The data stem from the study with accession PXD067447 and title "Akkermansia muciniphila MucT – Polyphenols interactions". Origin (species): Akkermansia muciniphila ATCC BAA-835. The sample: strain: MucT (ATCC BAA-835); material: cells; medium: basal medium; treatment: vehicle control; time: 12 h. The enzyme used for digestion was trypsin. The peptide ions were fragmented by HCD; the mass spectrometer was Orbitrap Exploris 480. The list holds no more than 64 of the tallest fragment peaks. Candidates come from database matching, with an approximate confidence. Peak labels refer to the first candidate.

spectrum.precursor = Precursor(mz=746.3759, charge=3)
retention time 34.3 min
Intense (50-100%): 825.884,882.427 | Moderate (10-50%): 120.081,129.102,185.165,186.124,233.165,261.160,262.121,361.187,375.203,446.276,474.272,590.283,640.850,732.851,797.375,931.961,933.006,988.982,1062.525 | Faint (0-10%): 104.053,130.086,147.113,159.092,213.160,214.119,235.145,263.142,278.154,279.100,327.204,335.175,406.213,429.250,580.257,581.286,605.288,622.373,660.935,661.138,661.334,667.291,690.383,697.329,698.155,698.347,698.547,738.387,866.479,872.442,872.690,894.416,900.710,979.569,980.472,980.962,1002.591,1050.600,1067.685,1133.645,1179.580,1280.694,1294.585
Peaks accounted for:
m/z 104.053: Imm-M
m/z 120.081: Imm-F
m/z 129.102: y1-18
m/z 130.086: y1-17
m/z 147.113: y1
m/z 185.165: int VL-28
m/z 186.124: int NV-28
m/z 213.160: int VL
m/z 214.119: int NV
m/z 233.165: a2
m/z 261.160: b2
m/z 262.121: int FN
m/z 278.154: y2
m/z 327.204: int NVL
m/z 335.175: y3
m/z 361.187: int FNV
m/z 375.203: b3
m/z 406.213: y4
m/z 446.276: a4
m/z 474.272: b4
m/z 580.257: y5
m/z 581.286: y11-18^2
m/z 590.283: y11^2
m/z 667.291: y6
m/z 697.329: y13^2
m/z 732.851: y14^2
m/z 797.375: y15^2
m/z 825.884: y16^2
m/z 882.427: y17^2
m/z 894.416: y9
m/z 931.961: y18^2
m/z 988.982: y19^2
m/z 1062.525: y20^2
m/z 1294.585: y12
Peptide: IFNVLGEAVDERGGLSC[Propionamide]AGMK 90%
Modifications: propionamide on C17 | Chemical formula: C95H157N27O31S2 | Intensity explained: 77% | Bonds covered: 17 of 20 | From protein: ATP synthase subunit beta (atpD, B2UNX4) | Protein positions: 95-115